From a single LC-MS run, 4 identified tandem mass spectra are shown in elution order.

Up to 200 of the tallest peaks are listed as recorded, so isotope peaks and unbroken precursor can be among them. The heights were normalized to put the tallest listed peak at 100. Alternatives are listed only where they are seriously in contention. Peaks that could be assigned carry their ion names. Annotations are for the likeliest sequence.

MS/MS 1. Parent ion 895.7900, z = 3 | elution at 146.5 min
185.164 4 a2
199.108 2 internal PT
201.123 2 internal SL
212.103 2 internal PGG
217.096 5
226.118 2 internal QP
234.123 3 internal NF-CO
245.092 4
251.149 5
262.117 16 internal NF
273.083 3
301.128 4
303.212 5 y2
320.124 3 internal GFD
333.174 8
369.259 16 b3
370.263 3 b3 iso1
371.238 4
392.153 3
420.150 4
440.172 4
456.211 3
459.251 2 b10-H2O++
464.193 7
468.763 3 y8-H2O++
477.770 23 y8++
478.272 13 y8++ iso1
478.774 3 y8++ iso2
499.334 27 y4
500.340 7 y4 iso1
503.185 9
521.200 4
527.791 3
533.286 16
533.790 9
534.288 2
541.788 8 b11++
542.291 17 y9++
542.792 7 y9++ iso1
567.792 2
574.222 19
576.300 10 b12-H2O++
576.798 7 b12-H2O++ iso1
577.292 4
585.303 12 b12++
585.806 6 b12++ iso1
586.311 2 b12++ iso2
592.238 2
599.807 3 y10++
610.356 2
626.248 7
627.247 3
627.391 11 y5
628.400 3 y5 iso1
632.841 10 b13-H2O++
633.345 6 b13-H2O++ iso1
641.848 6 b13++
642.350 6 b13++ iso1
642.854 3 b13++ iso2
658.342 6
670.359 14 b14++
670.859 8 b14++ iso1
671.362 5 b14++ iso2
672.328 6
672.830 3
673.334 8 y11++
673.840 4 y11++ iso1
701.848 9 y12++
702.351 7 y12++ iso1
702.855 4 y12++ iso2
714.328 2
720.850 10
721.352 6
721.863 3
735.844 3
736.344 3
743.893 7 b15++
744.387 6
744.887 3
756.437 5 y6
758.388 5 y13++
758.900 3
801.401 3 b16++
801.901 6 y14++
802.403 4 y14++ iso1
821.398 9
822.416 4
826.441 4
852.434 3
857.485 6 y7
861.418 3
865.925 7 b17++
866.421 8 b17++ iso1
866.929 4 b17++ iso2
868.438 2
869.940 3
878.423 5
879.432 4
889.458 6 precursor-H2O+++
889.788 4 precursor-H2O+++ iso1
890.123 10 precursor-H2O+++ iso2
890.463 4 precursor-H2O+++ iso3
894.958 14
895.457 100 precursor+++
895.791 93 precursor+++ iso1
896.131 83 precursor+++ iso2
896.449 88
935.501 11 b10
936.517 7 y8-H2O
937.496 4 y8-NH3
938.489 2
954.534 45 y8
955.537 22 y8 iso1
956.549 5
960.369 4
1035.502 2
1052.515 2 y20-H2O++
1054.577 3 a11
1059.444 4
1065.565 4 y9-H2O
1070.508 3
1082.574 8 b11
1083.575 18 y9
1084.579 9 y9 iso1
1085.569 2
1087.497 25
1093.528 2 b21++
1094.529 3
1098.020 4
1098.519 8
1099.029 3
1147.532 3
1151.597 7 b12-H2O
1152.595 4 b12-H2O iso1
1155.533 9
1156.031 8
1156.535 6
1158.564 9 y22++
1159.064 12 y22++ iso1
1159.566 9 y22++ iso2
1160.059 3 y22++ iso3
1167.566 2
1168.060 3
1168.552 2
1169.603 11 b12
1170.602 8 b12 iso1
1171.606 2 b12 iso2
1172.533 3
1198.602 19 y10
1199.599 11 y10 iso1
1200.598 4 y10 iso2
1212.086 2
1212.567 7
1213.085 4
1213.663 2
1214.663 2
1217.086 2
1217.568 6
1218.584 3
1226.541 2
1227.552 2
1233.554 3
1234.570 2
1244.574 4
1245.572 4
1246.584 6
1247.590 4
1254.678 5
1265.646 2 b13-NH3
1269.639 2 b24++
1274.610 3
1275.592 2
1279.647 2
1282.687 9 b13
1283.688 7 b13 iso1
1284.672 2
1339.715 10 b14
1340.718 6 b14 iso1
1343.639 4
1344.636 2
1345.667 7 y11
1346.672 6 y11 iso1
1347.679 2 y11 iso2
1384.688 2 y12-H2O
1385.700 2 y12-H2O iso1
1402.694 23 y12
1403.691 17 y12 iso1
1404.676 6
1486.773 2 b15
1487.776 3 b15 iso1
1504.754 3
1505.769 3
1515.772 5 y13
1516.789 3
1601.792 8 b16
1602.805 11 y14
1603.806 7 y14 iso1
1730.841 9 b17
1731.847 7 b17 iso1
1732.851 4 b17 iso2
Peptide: VLRPPGGGSNFSLGFDEPTEQPVRK via the M+1 peak (confidence 0.90)
Modifications: none | Calculated monoisotopic mass: 2683.3718 Da

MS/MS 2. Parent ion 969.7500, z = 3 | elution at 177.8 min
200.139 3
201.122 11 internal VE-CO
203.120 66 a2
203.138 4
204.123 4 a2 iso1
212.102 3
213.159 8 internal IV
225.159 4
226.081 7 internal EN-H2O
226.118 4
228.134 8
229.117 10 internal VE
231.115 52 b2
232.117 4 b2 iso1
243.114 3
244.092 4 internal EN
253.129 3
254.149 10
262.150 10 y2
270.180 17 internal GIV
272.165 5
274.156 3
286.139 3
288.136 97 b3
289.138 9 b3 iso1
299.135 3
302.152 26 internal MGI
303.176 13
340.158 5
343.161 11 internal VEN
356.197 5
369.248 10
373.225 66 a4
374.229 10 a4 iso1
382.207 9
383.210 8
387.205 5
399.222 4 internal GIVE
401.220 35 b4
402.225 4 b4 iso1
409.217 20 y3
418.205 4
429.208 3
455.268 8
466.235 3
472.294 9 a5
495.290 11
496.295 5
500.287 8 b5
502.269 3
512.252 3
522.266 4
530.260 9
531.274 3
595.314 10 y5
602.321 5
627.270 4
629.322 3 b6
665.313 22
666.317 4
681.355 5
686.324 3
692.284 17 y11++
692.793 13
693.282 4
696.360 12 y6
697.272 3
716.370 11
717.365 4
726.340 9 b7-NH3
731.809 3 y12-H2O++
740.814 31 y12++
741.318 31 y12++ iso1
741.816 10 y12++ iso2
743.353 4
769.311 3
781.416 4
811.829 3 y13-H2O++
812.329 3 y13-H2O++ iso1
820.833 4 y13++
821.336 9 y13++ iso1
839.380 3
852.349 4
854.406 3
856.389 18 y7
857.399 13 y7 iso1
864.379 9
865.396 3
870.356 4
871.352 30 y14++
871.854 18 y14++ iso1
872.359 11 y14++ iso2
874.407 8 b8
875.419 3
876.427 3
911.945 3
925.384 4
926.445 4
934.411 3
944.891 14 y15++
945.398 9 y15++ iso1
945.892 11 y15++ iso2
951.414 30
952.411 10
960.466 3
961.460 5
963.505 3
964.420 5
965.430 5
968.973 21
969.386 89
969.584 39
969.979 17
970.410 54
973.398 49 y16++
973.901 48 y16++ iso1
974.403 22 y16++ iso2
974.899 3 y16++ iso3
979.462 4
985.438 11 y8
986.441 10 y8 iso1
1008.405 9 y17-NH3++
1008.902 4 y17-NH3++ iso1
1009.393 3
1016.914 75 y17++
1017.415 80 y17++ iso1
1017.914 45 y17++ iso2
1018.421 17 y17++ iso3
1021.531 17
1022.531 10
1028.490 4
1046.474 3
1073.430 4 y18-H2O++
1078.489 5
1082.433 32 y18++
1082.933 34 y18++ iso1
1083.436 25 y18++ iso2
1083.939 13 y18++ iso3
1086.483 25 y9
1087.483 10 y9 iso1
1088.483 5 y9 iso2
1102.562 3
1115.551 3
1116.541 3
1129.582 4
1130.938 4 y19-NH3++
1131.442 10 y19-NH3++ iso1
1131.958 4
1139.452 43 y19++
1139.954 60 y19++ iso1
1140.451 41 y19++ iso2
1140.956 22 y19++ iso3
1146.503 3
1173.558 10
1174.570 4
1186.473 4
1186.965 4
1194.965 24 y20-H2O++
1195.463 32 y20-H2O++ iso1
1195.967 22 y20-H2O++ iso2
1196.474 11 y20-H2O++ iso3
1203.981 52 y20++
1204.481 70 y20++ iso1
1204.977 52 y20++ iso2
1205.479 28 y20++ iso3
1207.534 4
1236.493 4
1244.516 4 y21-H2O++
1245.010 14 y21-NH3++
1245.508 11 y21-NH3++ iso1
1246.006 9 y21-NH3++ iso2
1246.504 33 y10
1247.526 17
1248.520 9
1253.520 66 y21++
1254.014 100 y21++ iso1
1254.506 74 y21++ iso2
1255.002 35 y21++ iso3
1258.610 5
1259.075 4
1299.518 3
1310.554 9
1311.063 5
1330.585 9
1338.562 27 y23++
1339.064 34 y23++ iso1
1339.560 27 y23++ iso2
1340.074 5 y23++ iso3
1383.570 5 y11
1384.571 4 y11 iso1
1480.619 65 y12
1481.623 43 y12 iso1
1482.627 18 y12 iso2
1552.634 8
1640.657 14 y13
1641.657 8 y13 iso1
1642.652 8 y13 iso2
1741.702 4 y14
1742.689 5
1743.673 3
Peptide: VMGIVENMSGFTC(+57.02)PHC(+57.02)TEC(+57.02)TSVFSR via the M+1 peak (confidence 0.90)
Modifications: carbamidomethylation on C13, carbamidomethylation on C16 and carbamidomethylation on C19 | Calculated monoisotopic mass: 2905.2326 Da

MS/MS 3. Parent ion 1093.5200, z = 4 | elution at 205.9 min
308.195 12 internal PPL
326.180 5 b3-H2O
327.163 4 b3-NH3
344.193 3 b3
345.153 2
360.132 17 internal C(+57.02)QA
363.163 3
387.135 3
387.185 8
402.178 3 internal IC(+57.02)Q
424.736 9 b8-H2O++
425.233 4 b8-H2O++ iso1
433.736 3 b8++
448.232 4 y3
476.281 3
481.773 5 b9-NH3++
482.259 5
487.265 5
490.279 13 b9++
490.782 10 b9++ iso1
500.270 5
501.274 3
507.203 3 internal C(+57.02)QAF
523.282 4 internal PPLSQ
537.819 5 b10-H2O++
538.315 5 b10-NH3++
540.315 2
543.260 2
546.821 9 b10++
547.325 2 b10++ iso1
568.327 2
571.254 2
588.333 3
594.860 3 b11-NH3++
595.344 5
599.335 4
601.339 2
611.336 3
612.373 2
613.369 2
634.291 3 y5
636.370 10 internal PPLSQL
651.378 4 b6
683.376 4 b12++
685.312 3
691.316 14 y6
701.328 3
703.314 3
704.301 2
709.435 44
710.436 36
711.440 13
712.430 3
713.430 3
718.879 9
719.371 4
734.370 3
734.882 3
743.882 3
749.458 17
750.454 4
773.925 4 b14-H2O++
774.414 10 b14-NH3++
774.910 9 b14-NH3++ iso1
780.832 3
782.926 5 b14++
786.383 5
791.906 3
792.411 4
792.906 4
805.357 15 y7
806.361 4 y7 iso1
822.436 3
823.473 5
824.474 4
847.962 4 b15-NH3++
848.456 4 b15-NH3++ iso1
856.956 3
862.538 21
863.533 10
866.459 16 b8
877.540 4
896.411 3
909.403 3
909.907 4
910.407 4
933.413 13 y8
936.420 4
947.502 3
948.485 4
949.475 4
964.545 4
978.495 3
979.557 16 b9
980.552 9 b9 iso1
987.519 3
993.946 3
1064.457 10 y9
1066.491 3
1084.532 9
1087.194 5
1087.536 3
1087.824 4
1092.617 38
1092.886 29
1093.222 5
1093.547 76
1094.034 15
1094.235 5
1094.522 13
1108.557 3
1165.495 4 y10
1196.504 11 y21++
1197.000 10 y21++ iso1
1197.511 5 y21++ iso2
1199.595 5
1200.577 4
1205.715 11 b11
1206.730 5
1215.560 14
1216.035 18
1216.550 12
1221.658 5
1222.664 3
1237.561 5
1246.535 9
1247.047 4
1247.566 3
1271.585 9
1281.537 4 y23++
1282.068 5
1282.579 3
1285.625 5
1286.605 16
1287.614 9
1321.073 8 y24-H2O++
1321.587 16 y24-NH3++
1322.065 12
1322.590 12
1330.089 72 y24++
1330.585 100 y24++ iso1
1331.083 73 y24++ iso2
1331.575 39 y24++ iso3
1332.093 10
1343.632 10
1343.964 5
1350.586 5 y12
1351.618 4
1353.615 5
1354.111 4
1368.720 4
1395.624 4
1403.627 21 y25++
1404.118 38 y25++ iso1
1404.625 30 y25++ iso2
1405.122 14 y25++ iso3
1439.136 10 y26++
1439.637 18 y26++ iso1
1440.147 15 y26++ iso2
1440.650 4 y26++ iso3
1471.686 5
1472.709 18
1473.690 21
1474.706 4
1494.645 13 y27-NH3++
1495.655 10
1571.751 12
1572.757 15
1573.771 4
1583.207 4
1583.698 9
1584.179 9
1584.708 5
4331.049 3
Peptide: NTKPPLSQLLIC(+57.02)QAFPAVAQC(+57.02)TLHTDDNATMQNGGEC(+57.02)LR via the M+1 peak (confidence 0.85); or none of these (confidence 0.15)
Modifications: carbamidomethylation on C12, carbamidomethylation on C21 and carbamidomethylation on C37 | Calculated monoisotopic mass: 4369.0712 Da

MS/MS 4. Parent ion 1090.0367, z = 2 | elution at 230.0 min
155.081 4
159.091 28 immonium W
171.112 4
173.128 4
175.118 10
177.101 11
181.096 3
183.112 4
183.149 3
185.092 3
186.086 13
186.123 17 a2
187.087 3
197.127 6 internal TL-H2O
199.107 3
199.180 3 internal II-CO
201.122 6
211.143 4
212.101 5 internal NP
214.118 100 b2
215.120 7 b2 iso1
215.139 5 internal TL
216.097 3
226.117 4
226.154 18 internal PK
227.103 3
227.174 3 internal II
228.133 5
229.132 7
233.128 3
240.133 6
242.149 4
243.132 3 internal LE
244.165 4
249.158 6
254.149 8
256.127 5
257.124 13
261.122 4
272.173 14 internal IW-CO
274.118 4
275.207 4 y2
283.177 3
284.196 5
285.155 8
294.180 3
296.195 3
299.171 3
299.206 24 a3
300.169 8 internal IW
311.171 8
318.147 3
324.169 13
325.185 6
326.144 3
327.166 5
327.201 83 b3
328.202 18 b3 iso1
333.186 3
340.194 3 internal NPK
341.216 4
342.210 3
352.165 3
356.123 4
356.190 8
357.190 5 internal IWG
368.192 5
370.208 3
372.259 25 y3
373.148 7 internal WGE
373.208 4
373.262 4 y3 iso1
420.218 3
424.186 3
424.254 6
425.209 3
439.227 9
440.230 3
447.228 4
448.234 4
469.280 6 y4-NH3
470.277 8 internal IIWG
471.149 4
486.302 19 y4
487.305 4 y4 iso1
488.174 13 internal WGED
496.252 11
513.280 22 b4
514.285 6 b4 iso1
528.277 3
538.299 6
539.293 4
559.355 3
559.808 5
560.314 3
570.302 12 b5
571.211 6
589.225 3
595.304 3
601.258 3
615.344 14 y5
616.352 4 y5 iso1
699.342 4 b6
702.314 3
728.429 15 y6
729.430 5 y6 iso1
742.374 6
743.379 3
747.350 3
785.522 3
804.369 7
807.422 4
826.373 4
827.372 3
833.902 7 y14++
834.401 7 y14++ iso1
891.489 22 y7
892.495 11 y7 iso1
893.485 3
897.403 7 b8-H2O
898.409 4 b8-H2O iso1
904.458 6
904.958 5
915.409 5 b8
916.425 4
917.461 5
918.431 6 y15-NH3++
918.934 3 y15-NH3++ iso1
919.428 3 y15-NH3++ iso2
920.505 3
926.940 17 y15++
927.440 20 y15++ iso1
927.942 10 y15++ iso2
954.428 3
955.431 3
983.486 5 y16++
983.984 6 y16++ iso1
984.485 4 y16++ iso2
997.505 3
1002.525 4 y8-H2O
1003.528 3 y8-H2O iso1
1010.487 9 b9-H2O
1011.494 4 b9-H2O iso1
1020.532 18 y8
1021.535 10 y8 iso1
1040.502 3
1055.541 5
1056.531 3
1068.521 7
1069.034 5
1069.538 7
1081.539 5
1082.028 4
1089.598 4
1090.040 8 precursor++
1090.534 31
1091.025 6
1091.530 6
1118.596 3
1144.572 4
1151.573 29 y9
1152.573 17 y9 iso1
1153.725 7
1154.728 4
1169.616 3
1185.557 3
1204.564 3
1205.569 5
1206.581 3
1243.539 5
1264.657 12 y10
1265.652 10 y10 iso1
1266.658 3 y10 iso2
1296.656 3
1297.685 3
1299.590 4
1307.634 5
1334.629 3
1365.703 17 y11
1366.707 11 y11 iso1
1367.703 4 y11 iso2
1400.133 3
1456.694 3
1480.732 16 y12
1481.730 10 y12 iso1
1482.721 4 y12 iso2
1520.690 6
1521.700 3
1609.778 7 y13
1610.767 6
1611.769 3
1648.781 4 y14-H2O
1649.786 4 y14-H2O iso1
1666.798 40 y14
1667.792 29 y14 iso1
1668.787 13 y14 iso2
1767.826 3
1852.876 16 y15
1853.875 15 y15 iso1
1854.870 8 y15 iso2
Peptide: (+43.01)-GIIWGEDTLMEYLENPKK (confidence 0.99)
Modifications: carbamylation on the N-terminus | Calculated monoisotopic mass: 2178.0667 Da

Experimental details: This one is from Homo sapiens. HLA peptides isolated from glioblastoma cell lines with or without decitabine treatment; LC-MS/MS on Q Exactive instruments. Conditions of this sample: material: glioblastoma cell line cells. Fragmentation was done with HCD.